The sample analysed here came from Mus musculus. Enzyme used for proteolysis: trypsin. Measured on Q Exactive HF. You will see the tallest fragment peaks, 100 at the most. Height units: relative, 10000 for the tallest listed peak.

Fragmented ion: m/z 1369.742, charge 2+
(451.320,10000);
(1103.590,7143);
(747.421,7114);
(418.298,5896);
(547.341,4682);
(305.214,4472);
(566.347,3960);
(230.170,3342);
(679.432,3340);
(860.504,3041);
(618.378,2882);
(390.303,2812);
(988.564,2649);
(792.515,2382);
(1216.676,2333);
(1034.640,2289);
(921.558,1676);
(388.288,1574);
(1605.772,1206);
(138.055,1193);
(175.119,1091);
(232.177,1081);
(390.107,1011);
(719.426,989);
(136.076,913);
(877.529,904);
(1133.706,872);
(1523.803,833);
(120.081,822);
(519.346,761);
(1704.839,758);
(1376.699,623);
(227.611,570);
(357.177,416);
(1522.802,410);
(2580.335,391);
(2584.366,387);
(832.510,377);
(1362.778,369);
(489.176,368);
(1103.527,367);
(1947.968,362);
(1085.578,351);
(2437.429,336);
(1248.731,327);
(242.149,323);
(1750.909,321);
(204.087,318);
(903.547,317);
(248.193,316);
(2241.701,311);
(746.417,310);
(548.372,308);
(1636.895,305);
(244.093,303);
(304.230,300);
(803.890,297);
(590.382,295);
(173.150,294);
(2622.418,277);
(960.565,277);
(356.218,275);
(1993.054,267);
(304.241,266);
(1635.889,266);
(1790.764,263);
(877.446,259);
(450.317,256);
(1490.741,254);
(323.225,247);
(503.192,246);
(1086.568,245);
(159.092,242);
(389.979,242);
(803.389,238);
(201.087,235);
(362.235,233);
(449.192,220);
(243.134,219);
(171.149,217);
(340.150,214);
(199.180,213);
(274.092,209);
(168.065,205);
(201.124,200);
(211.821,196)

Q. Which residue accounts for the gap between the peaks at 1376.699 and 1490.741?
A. The match is asparagine (N): gap 114.042, residue mass 114.043.

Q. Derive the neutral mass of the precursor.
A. Taking the proton mass 1.00728 off the m/z and then multiplying by 2 gives 2737.469 Da.

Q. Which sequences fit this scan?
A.
  [TMTpro]-IEAELQDIC[Carbamidomethyl]NDVLELLDK[TMTpro] (confidence 99%)

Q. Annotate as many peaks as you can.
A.
* 451.320 = y1
* 566.347 = y2
* 679.432 = y3
* 792.515 = y4
* 921.558 = y5
* 1034.640 = y6
* 1133.706 = y7
* 1248.731 = y8
* 1362.778 = y9
* 1522.802 = y10
* 1635.889 = y11
* 1750.909 = y12
* 418.298 = b1
* 547.341 = b2
* 618.378 = b3
* 747.421 = b4
* 860.504 = b5
* 988.564 = b6
* 1103.590 = b7
* 1216.676 = b8
* 1376.699 = b9
* 1490.741 = b10
* 1605.772 = b11
* 1704.839 = b12
* 903.547 = y5-H2O
* 1085.578 = b7-H2O
* 1086.568 = b7-NH3
* 390.303 = a1
* 519.346 = a2
* 590.382 = a3
* 719.426 = a4
* 832.510 = a5
* 960.565 = a6
* 201.087 = int EA
* 242.149 = int LQ
* 243.134 = int EL
* 244.093 = int QD
* 356.218 = int LEL
* 357.177 = int LQD
* 390.107 = int C[Carbamidomethyl]ND
* 489.176 = int C[Carbamidomethyl]NDV
* 503.192 = int DIC[Carbamidomethyl]N
* 305.214 = cleaved tag
* 1636.895 = y11 M+1

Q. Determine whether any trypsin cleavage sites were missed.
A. No.